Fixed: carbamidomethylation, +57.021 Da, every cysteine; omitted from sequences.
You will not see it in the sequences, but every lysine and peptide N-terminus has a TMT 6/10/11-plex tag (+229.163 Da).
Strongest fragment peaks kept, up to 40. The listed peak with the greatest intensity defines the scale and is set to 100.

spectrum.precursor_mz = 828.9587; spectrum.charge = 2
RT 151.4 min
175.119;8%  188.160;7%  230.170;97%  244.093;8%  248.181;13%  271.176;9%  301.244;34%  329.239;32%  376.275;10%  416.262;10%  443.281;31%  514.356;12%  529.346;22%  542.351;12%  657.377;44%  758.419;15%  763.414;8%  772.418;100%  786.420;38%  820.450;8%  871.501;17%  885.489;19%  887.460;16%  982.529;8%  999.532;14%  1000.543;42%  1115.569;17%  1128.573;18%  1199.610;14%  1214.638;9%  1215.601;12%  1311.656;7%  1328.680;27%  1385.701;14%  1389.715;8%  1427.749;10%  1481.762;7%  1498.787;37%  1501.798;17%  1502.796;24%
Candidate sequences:
#1 VNVDEVGGEALGRL, probability 0.99
Elemental formula: C68[13C]4H122N19[15N]O24
Monoisotopic mass: 1655.9045 Da
Precursor mass error: -1.0 ppm
Share of listed intensity explained: 64%
Cleavages seen: 10 of 13
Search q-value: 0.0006
Source protein: Hemoglobin subunit beta (HBB, P68871)
Cleavage: one end was not made by the enzyme
Peaks accounted for:
175.119;8%[none]  188.160;7%[none]  230.170;97%[whole tag]  244.093;8%[int GGE]  248.181;13%[none]  271.176;9%[y2-17]  301.244;34%[a1]  329.239;32%[b1]  376.275;10%[none]  416.262;10%[none]  443.281;31%[b2]  514.356;12%[a3]  529.346;22%[y5]  542.351;12%[b3]  657.377;44%[b4]  758.419;15%[none]  763.414;8%[b13(2+)]  772.418;100%[none]  786.420;38%[b5]  820.450;8%[precursor-17(2+)]  871.501;17%[y9]  885.489;19%[b6]  887.460;16%[none]  982.529;8%[y10-18]  999.532;14%[b8]  1000.543;42%[y10]  1115.569;17%[y11]  1128.573;18%[b9]  1199.610;14%[b10]  1214.638;9%[y12]  1215.601;12%[none]  1311.656;7%[y13-17]  1328.680;27%[y13]  1385.701;14%[none]  1389.715;8%[none]  1427.749;10%[none]  1481.762;7%[none]  1498.787;37%[none]  1501.798;17%[none]  1502.796;24%[none]

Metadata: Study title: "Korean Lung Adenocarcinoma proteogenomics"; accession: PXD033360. The sample derives from Homo sapiens. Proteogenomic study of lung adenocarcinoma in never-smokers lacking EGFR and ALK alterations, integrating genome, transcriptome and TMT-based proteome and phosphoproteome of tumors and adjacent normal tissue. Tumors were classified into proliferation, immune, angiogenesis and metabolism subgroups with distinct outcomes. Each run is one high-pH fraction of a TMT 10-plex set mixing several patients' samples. Recorded for this sample: material: lung tissue; clinical group: never-smoker lung adenocarcinoma without EGFR or ALK alteration; extract: tryptic peptides, high-pH reversed-phase fraction, global proteome; fraction: 3. The protease here was trypsin. For these measurements the instrument was Q Exactive and fragmentation was done by HCD.